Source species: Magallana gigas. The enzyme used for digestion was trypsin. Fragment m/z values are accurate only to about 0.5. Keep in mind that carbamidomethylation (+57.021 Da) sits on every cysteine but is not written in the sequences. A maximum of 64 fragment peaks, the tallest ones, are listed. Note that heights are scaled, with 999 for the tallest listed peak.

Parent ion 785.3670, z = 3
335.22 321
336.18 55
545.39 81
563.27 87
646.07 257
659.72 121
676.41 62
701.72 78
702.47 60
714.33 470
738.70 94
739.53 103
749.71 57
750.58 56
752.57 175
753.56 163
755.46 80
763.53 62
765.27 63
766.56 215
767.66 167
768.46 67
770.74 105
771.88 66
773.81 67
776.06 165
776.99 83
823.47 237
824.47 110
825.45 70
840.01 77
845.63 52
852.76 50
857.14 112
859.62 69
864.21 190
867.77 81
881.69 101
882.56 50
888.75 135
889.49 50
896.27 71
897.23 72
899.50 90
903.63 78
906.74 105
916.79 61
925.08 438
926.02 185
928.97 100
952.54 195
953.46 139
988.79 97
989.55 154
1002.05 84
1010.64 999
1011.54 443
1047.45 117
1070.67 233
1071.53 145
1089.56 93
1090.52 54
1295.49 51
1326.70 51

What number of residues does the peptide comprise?
The peptide is 19 residues long.

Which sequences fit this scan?
TLYKNEEGCVAHEFIIDCR, 99%

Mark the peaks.
335.22: y2, 545.39: y8^2 or y4-H2O, 563.27: y4, 676.41: y5, 714.33: y17^3, 738.70: y12^2, 766.56: b13^2, 823.47: y6, 824.47: y6 13C, 840.01: b14^2, 867.77: y14^2, 925.08: y15^2, 952.54: y7, 953.46: y7 13C, 1010.64: b17^2, 1070.67: y17^2, 1089.56: y8